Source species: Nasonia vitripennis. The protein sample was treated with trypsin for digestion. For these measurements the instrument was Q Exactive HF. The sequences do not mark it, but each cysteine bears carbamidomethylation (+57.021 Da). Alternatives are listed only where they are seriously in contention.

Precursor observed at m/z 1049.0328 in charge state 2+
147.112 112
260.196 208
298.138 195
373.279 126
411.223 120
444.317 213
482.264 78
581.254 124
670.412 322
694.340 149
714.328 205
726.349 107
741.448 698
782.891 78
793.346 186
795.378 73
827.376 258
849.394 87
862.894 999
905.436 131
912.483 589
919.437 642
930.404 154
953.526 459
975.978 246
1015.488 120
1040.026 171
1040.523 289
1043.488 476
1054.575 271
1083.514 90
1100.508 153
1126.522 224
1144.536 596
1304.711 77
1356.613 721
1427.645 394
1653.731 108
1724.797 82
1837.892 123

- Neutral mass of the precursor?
  A neutral mass of 2096.051 Da follows from (m/z − 1.00728) × 2.

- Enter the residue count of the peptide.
  19 amino acid residues.

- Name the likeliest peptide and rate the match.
  SADFRSEHITPDAPEAIIK
Probability: 0.99

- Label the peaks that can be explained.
  y1 (147.112); y2 (260.196); int APE (298.138); y3 (373.279); int PEAI (411.223); y4 (444.317); int PDAPEA (581.254); y6 (670.412); b13^2 (714.328); y7 (741.448); b7 (793.346); b15^2 (827.376); b16^2 (862.894); y16^2 (912.483); b17^2 (919.437); b8 (930.404); y9 (953.526); b18^2 (975.978); a9 (1015.488); precursor-H2O^2 (1040.026); precursor-NH3^2 (1040.523); b9 (1043.488); y10 (1054.575); b10-H2O (1126.522); b10 (1144.536); y12 (1304.711); b12 (1356.613); b13 (1427.645); b15 (1653.731)